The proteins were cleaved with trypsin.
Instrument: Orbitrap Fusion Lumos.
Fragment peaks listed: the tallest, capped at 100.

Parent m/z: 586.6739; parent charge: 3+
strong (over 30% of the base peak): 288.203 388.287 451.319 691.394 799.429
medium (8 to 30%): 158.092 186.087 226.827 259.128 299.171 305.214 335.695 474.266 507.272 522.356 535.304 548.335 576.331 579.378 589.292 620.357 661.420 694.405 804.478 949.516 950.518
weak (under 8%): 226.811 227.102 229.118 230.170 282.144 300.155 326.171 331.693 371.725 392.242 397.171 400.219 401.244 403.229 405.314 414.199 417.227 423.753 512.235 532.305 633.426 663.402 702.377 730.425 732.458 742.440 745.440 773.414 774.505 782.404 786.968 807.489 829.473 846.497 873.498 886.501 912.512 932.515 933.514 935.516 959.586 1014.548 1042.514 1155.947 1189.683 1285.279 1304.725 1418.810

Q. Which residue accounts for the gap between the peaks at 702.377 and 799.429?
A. Observed 97.052, residue mass 97.053, matched to proline (P).

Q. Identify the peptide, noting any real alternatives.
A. NALDK[TMTpro]IPLDADLR - confident, 99%

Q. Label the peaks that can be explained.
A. a2 = 158.092; b2 = 186.087; b3-NH3 = 282.144; y2 = 288.203; b3 = 299.171; ALD internal = 300.155; tag ion = 305.214; PLD internal = 326.171; b4-NH3 = 397.171; y7++ = 400.219; y3 = 403.229; b4 = 414.199; b5++ = 423.753; y4 = 474.266; PLDAD internal = 512.235; y5 = 589.292; LDK[TMTpro] internal = 661.420; y6 = 702.377; y10++ = 730.425; ALDK[TMTpro] internal = 732.458; LDK[TMTpro]I internal = 774.505; y7-NH3 = 782.404; y11++ = 786.968; y7 = 799.429; b5-NH3 = 829.473; b5 = 846.497; y8 = 912.512; b6 = 959.586

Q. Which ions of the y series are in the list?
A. y2, y3, y4, y5, y6, y7, y8, y10 and y11.

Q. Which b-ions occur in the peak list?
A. b2, b3, b4, b5 and b6.